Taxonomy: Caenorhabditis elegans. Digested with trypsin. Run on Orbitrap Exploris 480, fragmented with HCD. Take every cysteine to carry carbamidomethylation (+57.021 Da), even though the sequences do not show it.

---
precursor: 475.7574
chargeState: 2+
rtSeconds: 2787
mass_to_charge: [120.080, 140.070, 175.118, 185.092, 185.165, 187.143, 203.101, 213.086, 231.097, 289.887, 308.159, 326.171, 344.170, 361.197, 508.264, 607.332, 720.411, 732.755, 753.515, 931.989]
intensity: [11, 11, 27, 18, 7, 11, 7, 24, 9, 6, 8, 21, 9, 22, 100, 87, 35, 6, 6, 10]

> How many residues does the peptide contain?
It contains 7 residues.

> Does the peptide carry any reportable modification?
No.

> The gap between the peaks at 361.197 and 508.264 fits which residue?
That is a gap of 147.067, so it matches phenylalanine (F) (residue mass 147.068).

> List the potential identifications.
* ETIVFWR - firm

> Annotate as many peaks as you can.
F immonium = 120.080 | y1 = 175.118 | a2 = 203.101 | b2-18 = 213.086 | b2 = 231.097 | b3-18 = 326.171 | y2-17 = 344.170 | y2 = 361.197 | y3 = 508.264 | y4 = 607.332 | y5 = 720.411

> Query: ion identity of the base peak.
m/z 508.264 is assigned as y3, that is, the last 3 residues (FWR), charge 1+.

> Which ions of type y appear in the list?
y1, y2, y3, y4 and y5.

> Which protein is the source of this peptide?
Ectopic P granules protein 3 (epg-3, Q9XWU8), residues 53 to 59.

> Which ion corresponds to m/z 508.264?
At m/z 508.264: y3, corresponding to the last 3 residues (FWR), charge 1+.